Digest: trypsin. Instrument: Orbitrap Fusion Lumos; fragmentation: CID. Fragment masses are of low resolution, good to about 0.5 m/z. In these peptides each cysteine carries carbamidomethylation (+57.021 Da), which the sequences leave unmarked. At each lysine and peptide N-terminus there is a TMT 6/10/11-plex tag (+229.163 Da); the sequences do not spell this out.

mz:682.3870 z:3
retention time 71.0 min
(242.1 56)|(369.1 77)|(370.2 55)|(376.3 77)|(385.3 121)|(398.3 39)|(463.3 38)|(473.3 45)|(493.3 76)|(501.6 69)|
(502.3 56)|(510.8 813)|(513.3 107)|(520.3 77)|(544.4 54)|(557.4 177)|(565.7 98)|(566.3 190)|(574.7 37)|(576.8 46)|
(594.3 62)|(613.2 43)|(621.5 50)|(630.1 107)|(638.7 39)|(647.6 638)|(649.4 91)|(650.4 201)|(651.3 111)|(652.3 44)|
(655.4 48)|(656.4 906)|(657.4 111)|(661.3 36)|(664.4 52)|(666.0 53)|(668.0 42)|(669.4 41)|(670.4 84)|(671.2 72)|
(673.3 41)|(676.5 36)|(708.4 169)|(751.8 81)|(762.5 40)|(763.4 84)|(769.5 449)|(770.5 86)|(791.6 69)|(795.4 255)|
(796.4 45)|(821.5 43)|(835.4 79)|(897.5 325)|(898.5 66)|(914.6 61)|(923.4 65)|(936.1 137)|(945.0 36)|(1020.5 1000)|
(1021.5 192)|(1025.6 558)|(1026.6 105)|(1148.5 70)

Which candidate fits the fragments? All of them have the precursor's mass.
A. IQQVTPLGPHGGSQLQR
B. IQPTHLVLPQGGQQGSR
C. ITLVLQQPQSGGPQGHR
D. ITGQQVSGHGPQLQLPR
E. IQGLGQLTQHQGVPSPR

It is C, ITLVLQQPQSGGPQGHR.

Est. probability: 0.99
Explained peaks: y3 (369.1), b5^2+ (385.3), y8^2+ (398.3), y10^2+ (510.8), b7^2+ (513.3), b3 (557.4), y11-H2O^2+ (565.7), y11^2+ (574.7), y5 (594.3), y12^2+ (638.7), y6 (651.3), y6 M+1 (652.3), b4 (656.4), b4 M+1 (657.4), b10^2+ (669.4), y7 (708.4), b5 (769.5), b5 M+1 (770.5), y8 (795.4), y8 M+1 (796.4), b6 (897.5), b6 M+1 (898.5), y9 (923.4), b16^2+ (936.1), y10 (1020.5), y10 M+1 (1021.5), b7 (1025.6), b7 M+1 (1026.6), y11 (1148.5)